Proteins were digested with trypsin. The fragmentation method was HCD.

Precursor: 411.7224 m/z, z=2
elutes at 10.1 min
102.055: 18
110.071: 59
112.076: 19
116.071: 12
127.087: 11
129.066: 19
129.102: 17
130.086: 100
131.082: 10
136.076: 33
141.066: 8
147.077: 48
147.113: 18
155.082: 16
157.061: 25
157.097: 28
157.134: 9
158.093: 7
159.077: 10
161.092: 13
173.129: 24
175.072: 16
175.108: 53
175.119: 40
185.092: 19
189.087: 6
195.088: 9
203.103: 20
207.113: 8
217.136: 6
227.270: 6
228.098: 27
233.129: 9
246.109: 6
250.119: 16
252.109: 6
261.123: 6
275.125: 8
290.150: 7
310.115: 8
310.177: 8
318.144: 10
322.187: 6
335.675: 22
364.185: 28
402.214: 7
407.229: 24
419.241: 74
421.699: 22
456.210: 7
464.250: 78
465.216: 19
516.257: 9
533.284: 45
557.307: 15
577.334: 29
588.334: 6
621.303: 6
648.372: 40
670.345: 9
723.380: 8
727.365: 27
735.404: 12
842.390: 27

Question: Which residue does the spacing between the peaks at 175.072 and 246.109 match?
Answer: The gap equals 71.037 and corresponds to alanine (A), which has a residue mass of 71.037.

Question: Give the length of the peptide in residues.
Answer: It contains 8 residues.

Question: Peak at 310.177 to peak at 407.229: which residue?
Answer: The residue mass of proline (P) is 97.053, which matches the gap of 97.052.

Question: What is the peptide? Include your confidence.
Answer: SSAIGPYK (99%)

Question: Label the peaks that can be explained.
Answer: y1-NH3+ 130.086, y4+ 464.250, a2+ 147.077, y6+ 648.372, immonium Y 136.076, y5+ 577.334, b3-H2O+ 228.098, b2-H2O+ 157.061, y3+ 407.229, y1+ 147.113, y1-H2O+ 129.102, b2+ 175.072, y7+ 735.404, int. GPY 318.144, y2+ 310.177, b3+ 246.109

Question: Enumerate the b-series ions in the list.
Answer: b2 and b3.

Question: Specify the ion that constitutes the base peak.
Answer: At m/z 130.086: y1-NH3+, corresponding to the last residue (K), charge 1+ after loss of ammonia.